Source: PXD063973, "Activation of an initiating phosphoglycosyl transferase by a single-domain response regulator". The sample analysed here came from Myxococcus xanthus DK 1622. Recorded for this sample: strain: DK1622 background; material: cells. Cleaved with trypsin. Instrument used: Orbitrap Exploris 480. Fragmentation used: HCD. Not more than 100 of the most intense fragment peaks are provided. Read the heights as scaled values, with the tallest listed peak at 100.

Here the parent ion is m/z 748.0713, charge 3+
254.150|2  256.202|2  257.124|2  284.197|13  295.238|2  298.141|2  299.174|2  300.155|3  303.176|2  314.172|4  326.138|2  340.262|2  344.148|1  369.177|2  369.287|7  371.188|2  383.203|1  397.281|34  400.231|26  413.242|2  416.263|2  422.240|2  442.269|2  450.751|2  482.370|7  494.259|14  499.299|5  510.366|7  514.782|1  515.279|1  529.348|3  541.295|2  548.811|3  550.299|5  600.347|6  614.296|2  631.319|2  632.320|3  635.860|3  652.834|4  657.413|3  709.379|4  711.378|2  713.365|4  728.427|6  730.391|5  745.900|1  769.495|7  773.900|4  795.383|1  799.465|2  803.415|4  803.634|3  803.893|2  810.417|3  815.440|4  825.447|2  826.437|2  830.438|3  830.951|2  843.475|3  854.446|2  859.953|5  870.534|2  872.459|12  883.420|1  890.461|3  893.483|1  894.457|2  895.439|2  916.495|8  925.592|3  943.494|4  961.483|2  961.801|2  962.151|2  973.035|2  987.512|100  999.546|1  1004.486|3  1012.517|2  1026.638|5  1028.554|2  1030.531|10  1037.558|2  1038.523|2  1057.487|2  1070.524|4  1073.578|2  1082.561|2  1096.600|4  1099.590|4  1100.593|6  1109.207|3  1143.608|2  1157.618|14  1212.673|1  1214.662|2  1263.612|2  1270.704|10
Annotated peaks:
  303.176 y3
  400.231 y4
  499.299 y5
  600.347 y6
  815.440 y8
  872.459 y9
  943.494 y10
  1030.531 y11
  1143.608 y12
  1214.662 y13
  631.319 b6
  730.391 b7
  843.475 b8
  1028.554 b10
  1099.590 b11
  1212.673 b12
  383.203 y4-NH3
  711.378 y7-NH3
  854.446 y9-H2O
  1012.517 y11-H2O
  890.461 y19-NH3^2
  614.296 b6-NH3
  713.365 b7-NH3
  826.437 b8-NH3
  1082.561 b11-NH3
  257.124 int. GQA
  299.174 int. LGQ
Proposed peptides:
1) QLFGGQVLGQALSAGSQTVPAGR - 99%
Mods: none
Elemental formula: C97H160N30O31
Theoretical neutral mass: 2241.1866 Da
Share of listed intensity explained: 24%
Cleavages seen: 13 of 22
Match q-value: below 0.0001
Protein: Acyl-CoA thioesterase 2 (tesB, Q1D5R3)
Looks chimeric with: IIIGIPSGITEVER/2 at m/z 748.94, with b3 340.262, b4 397.281, b5 510.366, y9 987.512, y10 1100.593, y11 1157.618, y12 1270.704